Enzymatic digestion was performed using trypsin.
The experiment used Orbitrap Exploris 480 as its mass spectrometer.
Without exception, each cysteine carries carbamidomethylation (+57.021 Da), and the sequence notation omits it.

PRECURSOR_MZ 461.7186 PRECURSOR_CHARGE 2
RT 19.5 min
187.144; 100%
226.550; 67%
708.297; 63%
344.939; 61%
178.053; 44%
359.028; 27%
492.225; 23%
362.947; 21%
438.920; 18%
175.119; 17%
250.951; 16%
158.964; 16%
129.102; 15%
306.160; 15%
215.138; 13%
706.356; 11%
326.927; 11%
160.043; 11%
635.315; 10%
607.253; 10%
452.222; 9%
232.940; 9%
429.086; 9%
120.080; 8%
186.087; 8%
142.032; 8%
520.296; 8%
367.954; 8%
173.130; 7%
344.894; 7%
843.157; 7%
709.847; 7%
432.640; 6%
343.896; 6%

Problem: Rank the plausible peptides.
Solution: TITDGEMR
Posterior probability: 99%
Could also be: none

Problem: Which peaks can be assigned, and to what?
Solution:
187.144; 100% a2+
226.550; 67% unknown
708.297; 63% y6+
344.939; 61% unknown
178.053; 44% unknown
359.028; 27% unknown
492.225; 23% y4+
362.947; 21% unknown
438.920; 18% unknown
175.119; 17% y1+
250.951; 16% unknown
158.964; 16% unknown
129.102; 15% unknown
306.160; 15% y2+
215.138; 13% b2+
706.356; 11% unknown
326.927; 11% unknown
160.043; 11% unknown
635.315; 10% unknown
607.253; 10% y5+
452.222; 9% unknown
232.940; 9% unknown
429.086; 9% unknown
120.080; 8% unknown
186.087; 8% unknown
142.032; 8% unknown
520.296; 8% unknown
367.954; 8% unknown
173.130; 7% unknown
344.894; 7% unknown
843.157; 7% unknown
709.847; 7% unknown
432.640; 6% unknown
343.896; 6% unknown

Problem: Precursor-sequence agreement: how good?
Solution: Theory gives m/z 461.7186; the error is then +0.1 ppm.

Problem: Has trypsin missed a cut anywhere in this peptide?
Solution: No missed cleavages.

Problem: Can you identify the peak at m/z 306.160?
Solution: The peak at m/z 306.160 is the ion y2+, which here means the last 2 residues (MR), charge 1+.